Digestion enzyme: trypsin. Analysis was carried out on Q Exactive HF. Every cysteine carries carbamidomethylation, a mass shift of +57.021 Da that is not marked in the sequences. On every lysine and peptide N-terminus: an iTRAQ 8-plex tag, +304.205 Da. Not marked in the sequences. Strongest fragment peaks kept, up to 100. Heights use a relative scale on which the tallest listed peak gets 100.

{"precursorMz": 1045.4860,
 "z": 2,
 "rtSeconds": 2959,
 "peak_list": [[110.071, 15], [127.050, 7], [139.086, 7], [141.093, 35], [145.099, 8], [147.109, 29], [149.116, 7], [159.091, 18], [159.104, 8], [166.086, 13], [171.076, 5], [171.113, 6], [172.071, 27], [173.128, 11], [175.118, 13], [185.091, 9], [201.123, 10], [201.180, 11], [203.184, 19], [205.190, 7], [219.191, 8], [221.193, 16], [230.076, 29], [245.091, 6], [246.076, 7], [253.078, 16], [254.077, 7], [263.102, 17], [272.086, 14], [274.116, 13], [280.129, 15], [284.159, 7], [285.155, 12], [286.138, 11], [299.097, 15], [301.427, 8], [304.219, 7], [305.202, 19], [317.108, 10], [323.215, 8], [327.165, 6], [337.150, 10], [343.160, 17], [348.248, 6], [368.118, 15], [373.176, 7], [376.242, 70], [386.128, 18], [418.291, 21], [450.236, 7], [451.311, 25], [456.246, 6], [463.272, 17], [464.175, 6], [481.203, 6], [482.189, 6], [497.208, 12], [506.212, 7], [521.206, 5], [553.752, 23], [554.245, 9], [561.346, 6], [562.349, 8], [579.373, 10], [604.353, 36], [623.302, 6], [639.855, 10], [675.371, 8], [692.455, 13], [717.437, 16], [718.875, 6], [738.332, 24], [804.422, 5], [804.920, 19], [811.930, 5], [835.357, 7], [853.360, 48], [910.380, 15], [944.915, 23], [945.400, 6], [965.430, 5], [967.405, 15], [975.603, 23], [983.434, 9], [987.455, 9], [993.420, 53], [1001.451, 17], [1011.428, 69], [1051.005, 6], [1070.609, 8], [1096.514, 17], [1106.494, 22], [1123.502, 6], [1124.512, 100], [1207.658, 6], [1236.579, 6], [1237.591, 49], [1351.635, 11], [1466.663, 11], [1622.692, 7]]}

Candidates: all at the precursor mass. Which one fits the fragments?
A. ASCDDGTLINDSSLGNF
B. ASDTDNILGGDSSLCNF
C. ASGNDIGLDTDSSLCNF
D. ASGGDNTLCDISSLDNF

Answer: A

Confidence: 99%
Assigned peaks:
  166.086 y1
  280.129 y2
  337.150 y3
  450.236 y4
  376.242 b1
  463.272 b2
  623.302 b3
  738.332 b4
  853.360 b5
  910.380 b6
  1011.428 b7
  1124.512 b8
  1237.591 b9
  1351.635 b10
  1466.663 b11
  263.102 y2-NH3
  835.357 b5-H2O
  993.420 b7-H2O
  1106.494 b8-H2O
  1622.692 b13-H2O
  348.248 a1
  983.434 a7
  1096.514 a8
  285.155 LGN internal
  299.097 NDS-H2O internal
  317.108 NDS internal
  343.160 IND internal